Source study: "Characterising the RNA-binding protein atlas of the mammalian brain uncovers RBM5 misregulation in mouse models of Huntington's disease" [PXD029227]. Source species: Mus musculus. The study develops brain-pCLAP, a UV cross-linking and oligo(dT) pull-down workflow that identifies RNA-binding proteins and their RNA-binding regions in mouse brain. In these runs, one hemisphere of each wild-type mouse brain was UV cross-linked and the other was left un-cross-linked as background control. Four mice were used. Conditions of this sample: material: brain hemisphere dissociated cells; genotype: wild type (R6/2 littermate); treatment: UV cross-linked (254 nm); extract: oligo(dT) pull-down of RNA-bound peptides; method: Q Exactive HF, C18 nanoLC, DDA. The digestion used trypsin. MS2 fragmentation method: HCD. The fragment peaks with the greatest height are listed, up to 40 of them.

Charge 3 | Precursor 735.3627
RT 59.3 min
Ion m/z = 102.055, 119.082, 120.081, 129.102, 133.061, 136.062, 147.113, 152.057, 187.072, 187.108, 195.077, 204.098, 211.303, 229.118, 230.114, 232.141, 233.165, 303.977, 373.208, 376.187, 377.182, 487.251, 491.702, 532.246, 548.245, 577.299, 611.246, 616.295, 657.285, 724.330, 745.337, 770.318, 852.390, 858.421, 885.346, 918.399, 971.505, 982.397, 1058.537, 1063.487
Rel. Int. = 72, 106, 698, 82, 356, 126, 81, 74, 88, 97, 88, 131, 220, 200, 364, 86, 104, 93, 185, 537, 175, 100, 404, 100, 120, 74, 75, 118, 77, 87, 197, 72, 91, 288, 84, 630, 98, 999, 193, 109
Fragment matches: 147.113 [y1] | 373.208 [y3] | 187.108 [y3²⁺] | 487.251 [y4] | 616.295 [y5] | 745.337 [y6] | 858.421 [y7] | 971.505 [y8] | 1058.537 [y9] | 230.114 [b2] | 377.182 [b3] | 577.299 [b5] | 129.102 [y1-H2O] | 657.285 [int. PTQNES] | 102.055 [immonium E] | 120.081 [immonium F]
Match: TQFLSPTQNESLLEENPEK [99%]
Modified residues: none
Monoisotopic mass: 2203.0645 Da
Explained intensity: 37%
Protein match: AP-3 complex subunit beta-2 (Ap3b2, Q9JME5)
Protein positions: 249-267
Taxon: Mus musculus
Order not shown by the fragments: T1-Q2, L4-S5, P6-E10, P17-E18